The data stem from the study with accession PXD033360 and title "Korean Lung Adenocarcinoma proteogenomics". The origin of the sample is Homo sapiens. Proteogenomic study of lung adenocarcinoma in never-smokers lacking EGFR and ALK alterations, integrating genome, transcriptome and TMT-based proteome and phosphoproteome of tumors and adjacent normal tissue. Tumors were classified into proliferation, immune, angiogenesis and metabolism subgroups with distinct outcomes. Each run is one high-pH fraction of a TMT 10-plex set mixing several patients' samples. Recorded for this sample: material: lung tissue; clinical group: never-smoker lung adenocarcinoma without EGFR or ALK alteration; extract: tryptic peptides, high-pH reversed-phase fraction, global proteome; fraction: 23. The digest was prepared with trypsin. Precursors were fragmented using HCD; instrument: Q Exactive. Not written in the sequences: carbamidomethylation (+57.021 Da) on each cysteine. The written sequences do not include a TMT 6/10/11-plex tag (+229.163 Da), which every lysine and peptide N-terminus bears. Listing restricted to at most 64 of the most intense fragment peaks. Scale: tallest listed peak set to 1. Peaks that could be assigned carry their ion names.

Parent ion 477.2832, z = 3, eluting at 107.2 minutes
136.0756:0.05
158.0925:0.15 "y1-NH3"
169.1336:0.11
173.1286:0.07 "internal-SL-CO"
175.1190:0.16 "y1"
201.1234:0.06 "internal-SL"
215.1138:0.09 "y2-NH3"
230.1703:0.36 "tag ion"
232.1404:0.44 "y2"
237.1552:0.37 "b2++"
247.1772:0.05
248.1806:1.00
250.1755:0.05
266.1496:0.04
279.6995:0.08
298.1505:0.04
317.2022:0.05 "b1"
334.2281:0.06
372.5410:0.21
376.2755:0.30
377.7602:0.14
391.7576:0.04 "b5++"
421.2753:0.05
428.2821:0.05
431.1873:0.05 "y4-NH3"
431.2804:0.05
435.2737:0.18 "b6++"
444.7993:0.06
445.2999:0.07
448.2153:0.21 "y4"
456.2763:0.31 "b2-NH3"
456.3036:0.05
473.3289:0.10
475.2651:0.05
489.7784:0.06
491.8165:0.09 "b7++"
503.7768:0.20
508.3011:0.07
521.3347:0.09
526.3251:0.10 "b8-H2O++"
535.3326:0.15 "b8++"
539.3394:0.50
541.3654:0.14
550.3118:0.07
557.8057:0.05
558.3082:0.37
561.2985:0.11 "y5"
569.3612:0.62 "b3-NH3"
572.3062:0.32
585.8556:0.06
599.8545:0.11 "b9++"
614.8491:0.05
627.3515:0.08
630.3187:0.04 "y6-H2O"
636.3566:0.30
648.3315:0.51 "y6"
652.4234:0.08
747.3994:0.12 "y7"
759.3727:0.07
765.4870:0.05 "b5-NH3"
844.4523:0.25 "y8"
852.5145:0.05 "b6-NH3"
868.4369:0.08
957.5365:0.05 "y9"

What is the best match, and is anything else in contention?
#1 SRLPVSLSEGR (99%)

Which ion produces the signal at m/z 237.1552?
The peak at m/z 237.1552 belongs to b2++, i.e. the first 2 residues (SR), charge 2+.

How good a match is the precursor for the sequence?
Calculated m/z: 477.2823; error: +1.8 ppm.